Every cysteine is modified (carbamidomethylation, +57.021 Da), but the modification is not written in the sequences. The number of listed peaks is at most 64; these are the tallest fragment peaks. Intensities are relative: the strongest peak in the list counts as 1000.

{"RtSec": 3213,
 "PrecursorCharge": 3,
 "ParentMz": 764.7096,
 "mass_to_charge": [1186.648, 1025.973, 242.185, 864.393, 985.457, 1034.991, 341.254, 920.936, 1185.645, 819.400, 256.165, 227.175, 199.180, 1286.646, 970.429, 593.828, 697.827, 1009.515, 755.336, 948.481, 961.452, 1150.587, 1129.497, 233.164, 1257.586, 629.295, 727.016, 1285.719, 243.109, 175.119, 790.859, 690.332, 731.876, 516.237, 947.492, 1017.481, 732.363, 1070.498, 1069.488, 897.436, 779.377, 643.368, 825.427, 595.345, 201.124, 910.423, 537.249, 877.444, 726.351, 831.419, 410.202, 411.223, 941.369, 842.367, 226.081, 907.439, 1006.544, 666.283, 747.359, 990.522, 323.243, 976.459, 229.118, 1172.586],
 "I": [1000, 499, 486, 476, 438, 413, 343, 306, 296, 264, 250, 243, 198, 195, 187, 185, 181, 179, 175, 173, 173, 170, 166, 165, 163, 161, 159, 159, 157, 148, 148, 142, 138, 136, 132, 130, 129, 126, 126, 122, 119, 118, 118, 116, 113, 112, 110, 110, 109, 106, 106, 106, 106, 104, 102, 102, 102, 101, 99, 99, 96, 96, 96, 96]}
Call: LKEEMDAARPTGDLDEVFQK (about even)
Neutral mass: 2291.107 Da
Fragment assignments:
- b2+, 242.185
- y19+++, 727.016
- y6-H2O+, 747.359
- y15++, 831.419
- y17++, 961.452
- y8-NH3+, 976.459
- y18++, 1025.973

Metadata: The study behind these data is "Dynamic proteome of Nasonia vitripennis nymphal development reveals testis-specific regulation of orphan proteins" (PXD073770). This one is from Nasonia vitripennis. The proteins underwent trypsin digestion. Note that the instrument was Q Exactive HF.